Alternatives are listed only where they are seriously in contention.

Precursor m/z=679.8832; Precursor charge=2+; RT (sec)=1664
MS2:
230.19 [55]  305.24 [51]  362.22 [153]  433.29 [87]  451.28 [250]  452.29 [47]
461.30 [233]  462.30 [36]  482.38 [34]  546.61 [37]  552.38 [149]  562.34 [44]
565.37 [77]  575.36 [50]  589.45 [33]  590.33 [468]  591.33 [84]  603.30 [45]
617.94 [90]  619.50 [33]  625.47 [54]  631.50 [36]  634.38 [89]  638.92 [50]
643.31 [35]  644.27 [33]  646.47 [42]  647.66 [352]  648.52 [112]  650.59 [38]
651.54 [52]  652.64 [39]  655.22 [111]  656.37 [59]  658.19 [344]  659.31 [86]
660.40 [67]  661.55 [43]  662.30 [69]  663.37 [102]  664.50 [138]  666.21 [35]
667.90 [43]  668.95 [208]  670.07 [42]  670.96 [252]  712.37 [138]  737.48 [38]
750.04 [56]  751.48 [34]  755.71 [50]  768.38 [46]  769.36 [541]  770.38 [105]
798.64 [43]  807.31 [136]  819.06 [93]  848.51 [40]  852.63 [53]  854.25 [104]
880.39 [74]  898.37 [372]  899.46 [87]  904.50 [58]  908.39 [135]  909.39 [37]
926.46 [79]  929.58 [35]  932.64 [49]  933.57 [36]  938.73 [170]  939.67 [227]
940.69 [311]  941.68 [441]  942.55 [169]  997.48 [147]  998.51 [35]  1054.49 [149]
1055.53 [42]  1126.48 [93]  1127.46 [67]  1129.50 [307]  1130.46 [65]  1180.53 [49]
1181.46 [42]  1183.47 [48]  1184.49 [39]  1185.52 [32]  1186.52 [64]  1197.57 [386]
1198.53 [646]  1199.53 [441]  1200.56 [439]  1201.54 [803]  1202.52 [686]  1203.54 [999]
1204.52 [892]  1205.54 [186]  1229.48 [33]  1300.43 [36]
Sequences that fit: {"(tmtpro)-GVEGC(cam)TK(tmtpro)": "very high, 99%"}
Mods: a TMTpro tag on the N-terminus, carbamidomethylation on C5 and a TMTpro tag on K7
Chemical formula: C45[13C]14H101N11[15N]4O18S
Calculated monoisotopic mass: 1357.7521 Da
Precursor mass error: -0.2 ppm
Matched intensity: 24%
Bond coverage: 6 of 6
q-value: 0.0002
Source protein: CD81 antigen (CD81, P60033)
Location: 2-8
Residues whose order the peaks leave open: none
Annotation: y1 at 451.28; y2 at 552.38; y3 at 712.37; y4 at 769.36; y5 at 898.37; y6 at 997.48; b1 at 362.22; b2 at 461.30; b3 at 590.33; b5 at 807.31; b6 at 908.39; y4-H2O at 751.48; a3 at 562.34; a2 or y1-H2O at 433.29; p-H2O^2 at 670.96; y1 13C at 452.29; b2 13C at 462.30; b3 13C at 591.33; y4 13C at 770.38; y5 13C at 899.46; b6 13C at 909.39; y6 13C at 998.51

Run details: Derived from Homo sapiens. Enzyme used for proteolysis: trypsin. MS instrument: Orbitrap Eclipse | fragmentation: CID. Fragments were measured at unit resolution, so match them within 0.5 m/z.